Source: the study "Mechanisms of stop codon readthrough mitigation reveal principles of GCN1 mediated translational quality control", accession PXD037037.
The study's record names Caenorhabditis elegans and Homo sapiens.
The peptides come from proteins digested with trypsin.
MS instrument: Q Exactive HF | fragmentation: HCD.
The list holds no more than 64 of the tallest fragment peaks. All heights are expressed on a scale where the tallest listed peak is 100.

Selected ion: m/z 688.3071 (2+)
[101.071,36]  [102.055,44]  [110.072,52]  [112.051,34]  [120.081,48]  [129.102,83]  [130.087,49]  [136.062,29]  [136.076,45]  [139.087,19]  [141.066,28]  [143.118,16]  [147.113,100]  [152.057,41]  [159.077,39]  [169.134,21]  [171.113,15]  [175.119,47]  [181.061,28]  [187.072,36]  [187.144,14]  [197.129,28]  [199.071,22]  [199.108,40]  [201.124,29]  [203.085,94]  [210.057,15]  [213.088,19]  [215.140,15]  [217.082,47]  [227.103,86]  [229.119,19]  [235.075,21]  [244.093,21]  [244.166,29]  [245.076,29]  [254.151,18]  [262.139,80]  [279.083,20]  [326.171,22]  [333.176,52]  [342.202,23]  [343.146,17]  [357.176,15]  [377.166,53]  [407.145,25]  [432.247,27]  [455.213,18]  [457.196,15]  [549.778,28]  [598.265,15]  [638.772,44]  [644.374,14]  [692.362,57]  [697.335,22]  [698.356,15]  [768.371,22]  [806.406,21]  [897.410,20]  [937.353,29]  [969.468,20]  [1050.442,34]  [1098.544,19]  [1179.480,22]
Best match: M(ox)MQYNPYVGEK
Certainty: likely
Not ruled out: MM(ox)QYNPYVGEK (long shot)
Localization is not certain.
Protein: Large ribosomal subunit protein bL32m (mrpl-32, Q04907); Residues: 130-140; Species: Caenorhabditis elegans; Neutral mass: 1374.600 Da
Identified fragments (first sequence): 101.071 (imm. Q), 102.055 (imm. E), 129.102 (y1-H2O), 130.087 (y1-NH3), 136.076 (imm. Y), 147.113 (y1), 279.083 (b2), 333.176 (y3), 343.146 (b3-CH4SO), 407.145 (b3), 432.247 (y4), 692.362 (y6), 806.406 (y7), 969.468 (y8)